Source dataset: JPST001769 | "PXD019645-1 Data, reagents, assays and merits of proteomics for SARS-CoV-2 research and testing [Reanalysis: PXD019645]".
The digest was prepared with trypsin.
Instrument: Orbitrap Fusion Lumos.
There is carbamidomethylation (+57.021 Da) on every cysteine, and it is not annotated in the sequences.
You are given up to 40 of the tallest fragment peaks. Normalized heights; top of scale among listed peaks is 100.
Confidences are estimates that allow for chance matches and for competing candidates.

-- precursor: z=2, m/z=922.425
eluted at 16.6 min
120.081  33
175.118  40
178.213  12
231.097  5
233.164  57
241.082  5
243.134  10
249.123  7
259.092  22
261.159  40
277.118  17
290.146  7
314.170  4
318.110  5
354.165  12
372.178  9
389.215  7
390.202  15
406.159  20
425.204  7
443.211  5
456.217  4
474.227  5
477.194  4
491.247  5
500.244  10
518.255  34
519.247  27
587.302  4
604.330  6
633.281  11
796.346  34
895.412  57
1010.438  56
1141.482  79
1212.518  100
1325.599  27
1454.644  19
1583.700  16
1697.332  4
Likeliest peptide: LFEELAMDVYDEVDR
P(correct): 0.99
Could also be: n/a
Modifications: none | Formula: C81H122N18O29S | Bond coverage: 13 of 14 | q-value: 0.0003 | Precursor neutral mass: 1842.835 Da
Ions assigned: [(175.118, "y1"), (290.146, "y2"), (389.215, "y3"), (518.255, "y4"), (633.281, "y5"), (796.346, "y6"), (895.412, "y7"), (1010.438, "y8"), (1141.482, "y9"), (1212.518, "y10"), (1325.599, "y11"), (1454.644, "y12"), (1583.700, "y13"), (261.159, "b2"), (390.202, "b3"), (519.247, "b4"), (500.244, "y4-H2O"), (233.164, "a2"), (491.247, "a4"), (231.097, "internal-EE-CO"), (241.082, "internal-EE-H2O"), (243.134, "internal-EL"), (249.123, "internal-FE-CO"), (259.092, "internal-EE"), (277.118, "internal-FE"), (314.170, "internal-ELA"), (318.110, "internal-AMD"), (354.165, "internal-EEL-H2O"), (372.178, "internal-EEL"), (406.159, "internal-FEE"), (443.211, "internal-EELA"), (120.081, "imm. F")]